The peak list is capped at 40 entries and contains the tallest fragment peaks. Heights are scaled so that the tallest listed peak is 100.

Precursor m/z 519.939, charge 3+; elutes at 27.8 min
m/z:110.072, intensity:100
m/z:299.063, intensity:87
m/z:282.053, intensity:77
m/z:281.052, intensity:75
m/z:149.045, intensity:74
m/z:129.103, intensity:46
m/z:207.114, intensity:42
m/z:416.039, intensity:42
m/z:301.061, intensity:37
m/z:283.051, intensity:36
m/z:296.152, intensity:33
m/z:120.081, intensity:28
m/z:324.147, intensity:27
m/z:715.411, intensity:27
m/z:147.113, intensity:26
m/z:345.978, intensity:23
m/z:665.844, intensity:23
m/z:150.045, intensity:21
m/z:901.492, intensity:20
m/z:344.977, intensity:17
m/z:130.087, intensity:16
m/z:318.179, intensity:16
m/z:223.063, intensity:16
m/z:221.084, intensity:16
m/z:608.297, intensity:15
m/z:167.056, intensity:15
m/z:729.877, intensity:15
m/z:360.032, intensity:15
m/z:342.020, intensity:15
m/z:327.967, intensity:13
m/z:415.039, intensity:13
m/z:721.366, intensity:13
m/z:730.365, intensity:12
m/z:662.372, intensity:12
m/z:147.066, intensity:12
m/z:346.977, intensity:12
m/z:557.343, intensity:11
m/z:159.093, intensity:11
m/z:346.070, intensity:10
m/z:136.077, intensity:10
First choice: VQEDREMIATPIR (medium, 65%); else PVKDSNKPVEDSNK isolated at M+1 (very low, 10%)
The fragments do not clearly separate these candidates.
Precursor neutral mass: 1556.795 Da
Peak identities (best match): {"557.343": "y5", "665.844": "y11 2+", "721.366": "y12-NH3 2+", "729.877": "y12 2+"}

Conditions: The sample was prepared from Saccharomyces cerevisiae. Sample details: material: mitochondria; genotype: wild type; method: Orbitrap Exploris 480, DDA positive mode. Digested with trypsin. Fragmentation method: HCD.